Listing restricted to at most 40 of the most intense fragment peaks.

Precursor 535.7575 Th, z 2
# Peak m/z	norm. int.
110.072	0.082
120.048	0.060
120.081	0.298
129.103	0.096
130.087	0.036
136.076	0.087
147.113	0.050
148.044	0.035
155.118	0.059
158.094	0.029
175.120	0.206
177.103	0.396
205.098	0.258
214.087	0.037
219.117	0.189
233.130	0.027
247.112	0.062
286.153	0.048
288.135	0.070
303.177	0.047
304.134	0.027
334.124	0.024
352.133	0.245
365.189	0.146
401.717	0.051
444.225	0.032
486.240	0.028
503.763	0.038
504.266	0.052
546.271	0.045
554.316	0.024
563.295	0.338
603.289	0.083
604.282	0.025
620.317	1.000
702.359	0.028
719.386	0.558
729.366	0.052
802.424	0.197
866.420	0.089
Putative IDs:
1) GFM[+15.9949]VGPYQR: 99%
Modifications: oxidation on M3
Molecular formula: C48H71N13O13S
Calculated monoisotopic mass: 1069.5015 Da
Precursor mass error: -1.0 ppm
Order taken from the database: G1-F2, P6-Y7
Ions assigned: 175.120 [y_1], 303.177 [y_2], 563.295 [y_4], 620.317 [y_5], 719.386 [y_6], 866.420 [y_7], 205.098 [b_2], 352.133 [b_3], 158.094 [y_1-NH3], 286.153 [y_2-NH3], 546.271 [y_4-NH3], 603.289 [y_5-NH3], 702.359 [y_6-NH3], 802.424 [y_7-CH4SO], 288.135 [b_3-CH4SO], 334.124 [b_3-H2O], 444.225 [b_5-CH4SO], 177.103 [a_2], 503.763 [parent-CH4SO^2+], 219.117 [int(M[+15.9949]V-CO)], 247.112 [int(M[+15.9949]V)], 304.134 [int(M[+15.9949]VG)], 120.081 [immonium F], 136.076 [immonium Y]

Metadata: Proteolysis was carried out with trypsin. Fragmented using HCD.